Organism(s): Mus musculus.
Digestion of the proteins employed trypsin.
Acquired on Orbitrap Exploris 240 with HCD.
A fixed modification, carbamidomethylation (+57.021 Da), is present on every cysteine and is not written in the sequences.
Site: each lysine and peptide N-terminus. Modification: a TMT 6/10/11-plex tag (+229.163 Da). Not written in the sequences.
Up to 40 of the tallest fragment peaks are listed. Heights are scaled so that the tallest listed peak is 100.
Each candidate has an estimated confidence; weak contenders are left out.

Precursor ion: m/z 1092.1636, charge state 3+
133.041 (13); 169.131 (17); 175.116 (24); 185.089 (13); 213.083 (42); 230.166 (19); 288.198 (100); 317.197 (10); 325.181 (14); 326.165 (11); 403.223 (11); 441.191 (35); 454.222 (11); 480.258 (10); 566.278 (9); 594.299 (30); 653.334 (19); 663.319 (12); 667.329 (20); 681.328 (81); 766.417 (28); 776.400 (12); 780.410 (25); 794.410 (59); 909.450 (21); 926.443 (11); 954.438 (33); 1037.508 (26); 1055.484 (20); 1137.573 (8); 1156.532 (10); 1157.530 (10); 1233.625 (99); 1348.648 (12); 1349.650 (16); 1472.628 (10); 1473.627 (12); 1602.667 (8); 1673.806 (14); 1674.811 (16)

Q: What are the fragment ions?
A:
288.198  y(2)
1233.625  y(10)
681.328  b(4)
794.410  b(5)
213.083  PD internal
441.191  PDLD internal
954.438  b(6)
594.299  b(3)
766.417  a(5)
1037.508  y(8)
780.410  y(6)
175.116  y(1)
909.450  y(7)
667.329  y(5)
1055.484  b(7)
653.334  a(4)
230.166  tag ion
1674.811  y(14) 13C
1349.650  y(11) 13C
325.181  PVQ internal
1673.806  y(14)
185.089  PD-CO internal
133.041  immonium C(cam)
663.319  b(4)-H2O
776.400  b(5)-H2O
1348.648  y(11)
1473.627  b(11) 13C
926.443  a(6)
403.223  y(3)
454.222  PVQE internal
326.165  PDL internal
1157.530  b(8) 13C
480.258  b(2)
317.197  b(1)
1156.532  b(8)
1472.628  b(11)
566.278  y(4)

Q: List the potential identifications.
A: SYNSICTTSNDEPDLDPVQELTYDLR 0.99

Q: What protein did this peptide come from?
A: WD repeat-containing protein 11 (Wdr11, Q8K1X1), residues 319 to 344.

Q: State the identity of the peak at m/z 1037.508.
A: The annotation at m/z 1037.508 is y(8), which stands for the last 8 residues (QELTYDLR), charge 1+.

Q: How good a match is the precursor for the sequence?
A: Calculated m/z: 1092.1802; error: -15.2 ppm.

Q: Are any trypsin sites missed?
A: None were missed.